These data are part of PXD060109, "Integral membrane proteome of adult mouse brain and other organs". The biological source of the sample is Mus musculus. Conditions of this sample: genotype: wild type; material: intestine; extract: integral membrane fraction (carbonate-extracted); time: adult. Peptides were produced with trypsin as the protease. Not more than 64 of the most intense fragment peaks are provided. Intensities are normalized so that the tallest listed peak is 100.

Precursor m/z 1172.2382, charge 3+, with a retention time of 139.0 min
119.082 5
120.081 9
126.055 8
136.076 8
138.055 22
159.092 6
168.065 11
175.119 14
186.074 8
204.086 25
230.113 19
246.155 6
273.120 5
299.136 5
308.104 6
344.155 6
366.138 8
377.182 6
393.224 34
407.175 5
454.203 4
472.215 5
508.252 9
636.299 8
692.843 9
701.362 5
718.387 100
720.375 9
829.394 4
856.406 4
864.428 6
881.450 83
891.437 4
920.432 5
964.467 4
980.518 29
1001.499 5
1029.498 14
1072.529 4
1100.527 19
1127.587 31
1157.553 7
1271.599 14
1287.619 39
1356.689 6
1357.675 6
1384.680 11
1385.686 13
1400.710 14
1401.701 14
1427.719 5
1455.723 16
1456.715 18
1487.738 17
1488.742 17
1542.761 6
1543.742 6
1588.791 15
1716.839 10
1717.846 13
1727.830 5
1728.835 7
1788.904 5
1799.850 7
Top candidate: TQFWRYFAGNLASGGAAGATSLC[+57.0215]FVYPLDFAR
Probability correct: 99%
Not ruled out: none found
Molecular formula: C163H232N42O44S
Calculated monoisotopic mass: 3513.6928 Da
Error: -0.0 ppm
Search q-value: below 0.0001
Protein: ADP/ATP translocase 2 (Slc25a5, P51881)
Position in protein: 107-138
Taxon: Mus musculus
Order not shown by the fragments: T1-Q2, W4-F7, G14-A16, G18-A19, P27-L28
Interpreted peaks:
* 120.081 = immonium F
* 136.076 = immonium Y
* 159.092 = immonium W
* 175.119 = y1
* 230.113 = b2
* 246.155 = y2
* 273.120 = internal ASGG
* 308.104 = internal C[+57.0215]F
* 377.182 = b3
* 393.224 = y3
* 407.175 = internal C[+57.0215]FV
* 508.252 = y4
* 636.299 = b10^2+
* 692.843 = b11^2+
* 718.387 = y6
* 864.428 = b16^2+
* 881.450 = y7
* 980.518 = y8
* 1001.499 = a7
* 1029.498 = b7
* 1100.527 = b8
* 1127.587 = y9
* 1157.553 = b9
* 1271.599 = b10
* 1287.619 = y10
* 1356.689 = a11
* 1384.680 = b11
* 1385.686 = b11 M+1
* 1400.710 = y11
* 1427.719 = a12
* 1455.723 = b12
* 1456.715 = b12 M+1
* 1487.738 = y12
* 1488.742 = y12 M+1
* 1542.761 = b13
* 1588.791 = y13
* 1716.839 = y15
* 1717.846 = y15 M+1
* 1727.830 = b16
* 1728.835 = b16 M+1